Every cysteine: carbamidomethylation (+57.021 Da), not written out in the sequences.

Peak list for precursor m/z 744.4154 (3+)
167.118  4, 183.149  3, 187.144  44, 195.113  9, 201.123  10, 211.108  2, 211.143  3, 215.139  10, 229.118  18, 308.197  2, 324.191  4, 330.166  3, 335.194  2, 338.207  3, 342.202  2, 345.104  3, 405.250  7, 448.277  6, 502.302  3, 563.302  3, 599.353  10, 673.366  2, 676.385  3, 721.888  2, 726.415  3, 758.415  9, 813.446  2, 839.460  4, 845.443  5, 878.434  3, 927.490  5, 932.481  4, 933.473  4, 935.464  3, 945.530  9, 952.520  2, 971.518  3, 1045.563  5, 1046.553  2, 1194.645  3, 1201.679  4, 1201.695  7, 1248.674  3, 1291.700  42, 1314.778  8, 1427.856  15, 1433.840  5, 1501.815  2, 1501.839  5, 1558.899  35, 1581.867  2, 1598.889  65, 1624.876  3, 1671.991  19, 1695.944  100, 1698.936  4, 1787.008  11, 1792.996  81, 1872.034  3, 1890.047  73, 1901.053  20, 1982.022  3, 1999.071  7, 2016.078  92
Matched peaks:
ion	m/z
y3 +STK	335.194
y4 +L	448.277
y5 +D	563.302
y6 +L	676.385
y7 +H	813.446
y8 +N	927.490
y11 +PGI	1194.645
y12 +P	1291.700
y14 +PL	1501.839
y15 +P	1598.889
y16 +P	1695.944
y17 +P	1792.996
y18 +P	1890.047
y18²⁺	945.530
b2 +EV	229.118
b3 +L	342.202
y15-NH3	1581.867
y18-H2O	1872.034
b2-H2O	211.108
b3-H2O	324.191
a2	201.123
PP-CO internal	167.118
LP-CO internal	183.149
PP internal	195.113
LP internal	211.143
LPP internal	308.197
LPPP internal	405.250
PPPPL internal	502.302
PPPPPL internal	599.353
Proposed sequence: EVLPPPPPLPPGINHLDLSTK
Posterior probability: 0.90
Modifications: none
Chemical formula: C104H167N25O29
Calculated monoisotopic mass: 2230.2362 Da
Precursor mass error: -5.3 ppm
Share of listed intensity explained: 58%
Cleavages seen: 14 of 20
Neutral mass: 2230.224 Da

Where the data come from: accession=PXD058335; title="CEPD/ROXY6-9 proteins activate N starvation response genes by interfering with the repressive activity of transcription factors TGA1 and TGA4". Sampled organism(s): Arabidopsis thaliana. Experimental condition: strain: Col-0; material: root; treatment: biotin 150 µM, 1 h; extract: streptavidin pull-down of biotinylated proteins. The proteins were cleaved with trypsin. The instrument in this experiment was Q Exactive HF. Where isotope peaks gave a fragment's charge, it was converted to its singly charged m/z.